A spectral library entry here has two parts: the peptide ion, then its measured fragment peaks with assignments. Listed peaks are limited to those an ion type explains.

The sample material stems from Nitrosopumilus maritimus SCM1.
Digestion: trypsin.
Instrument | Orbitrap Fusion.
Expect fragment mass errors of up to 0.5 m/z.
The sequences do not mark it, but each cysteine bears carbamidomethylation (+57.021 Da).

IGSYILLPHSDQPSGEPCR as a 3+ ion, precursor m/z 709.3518
* 171.1, 22.8 [b2+]
* 240.2, 8.5 [b3-H2O+]
* 258.1, 18.9 [b3+]
* 393.2, 19.5 [a4+]
* 401.7, 11.4 [y7++]
* 403.2, 13.7 [b4-H2O+]
* 421.2, 27.3 [b4+]
* 432.2, 24.6 [y3+]
* 516.4, 11.6 [b5-H2O+]
* 534.3, 16.4 [b5+]
* 629.3, 8.8 [b6-H2O+]
* 635.3, 30.1 [y11++]
* 647.5, 13.0 [b6+]
* 683.8, 100.0 [y12++]
* 705.4, 9.0 [y6+]
* 740.4, 26.0 [y13++]
* 797.0, 17.1 [y14++]
* 802.4, 39.5 [y7+]
* 803.4, 14.8 [y7+ M+1]
* 853.5, 21.0 [y15++]
* 930.5, 15.0 [y8+]
* 931.5, 9.9 [y8+ M+1]
* 935.0, 11.2 [y16++]
* 1007.0, 20.2 [y18++]
* 1132.5, 33.6 [y10+]
* 1133.5, 10.7 [y10+ M+1]
* 1269.5, 10.4 [y11+]
* 1366.7, 49.3 [y12+]
* 1367.6, 39.0 [y12+ M+1]
Est. probability: 0.99

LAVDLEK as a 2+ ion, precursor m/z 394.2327
* 129.1, 47.1 [y1-H2O+]
* 147.1, 50.1 [y1+]
* 157.1, 76.7 [a2+]
* 185.2, 62.5 [b2+]
* 276.2, 40.2 [y2+]
* 371.2, 10.8 [y3-H2O+ or a4+]
* 389.3, 38.4 [y3+]
* 390.3, 7.2 [y3+ M+1]
* 399.2, 12.7 [b4+]
* 504.3, 46.5 [y4+]
* 505.3, 12.7 [y4+ M+1]
* 603.4, 79.2 [y5+]
* 604.4, 21.9 [y5+ M+1]
* 674.4, 100.0 [y6+]
* 675.4, 38.9 [y6+ M+1]
Est. probability: 0.98